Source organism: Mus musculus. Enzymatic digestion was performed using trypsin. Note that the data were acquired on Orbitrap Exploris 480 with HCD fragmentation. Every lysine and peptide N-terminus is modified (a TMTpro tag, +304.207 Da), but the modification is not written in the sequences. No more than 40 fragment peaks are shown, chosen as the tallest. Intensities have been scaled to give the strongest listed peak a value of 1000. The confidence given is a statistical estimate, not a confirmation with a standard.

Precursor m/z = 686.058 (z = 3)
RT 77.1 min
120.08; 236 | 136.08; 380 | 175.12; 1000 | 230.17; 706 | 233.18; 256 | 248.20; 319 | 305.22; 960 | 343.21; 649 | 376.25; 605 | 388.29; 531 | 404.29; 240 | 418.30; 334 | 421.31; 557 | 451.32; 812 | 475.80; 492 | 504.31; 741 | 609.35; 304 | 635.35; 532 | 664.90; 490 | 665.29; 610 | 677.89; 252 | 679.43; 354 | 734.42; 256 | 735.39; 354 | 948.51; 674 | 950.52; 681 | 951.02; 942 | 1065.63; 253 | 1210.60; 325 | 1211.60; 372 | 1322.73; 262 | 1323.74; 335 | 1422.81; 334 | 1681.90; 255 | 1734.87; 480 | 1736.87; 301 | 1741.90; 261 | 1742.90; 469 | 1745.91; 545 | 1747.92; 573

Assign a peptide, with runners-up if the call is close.
AQMVQEDLEKTR (confidence 0.99)

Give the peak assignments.
175.12: y(1)
475.80: y(5) 2+
1065.63: y(6)
1322.73: y(8)
376.25: b(1)
504.31: b(2)
635.35: b(3)
734.42: b(4)
305.22: whole tag
1323.74: y(8) 13C

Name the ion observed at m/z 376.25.
m/z 376.25 is labelled b(1), which refers to the first residue (A), charge 1+.

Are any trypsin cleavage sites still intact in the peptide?
Missed after K10; count 1.

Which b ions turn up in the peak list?
b1, b2, b3 and b4.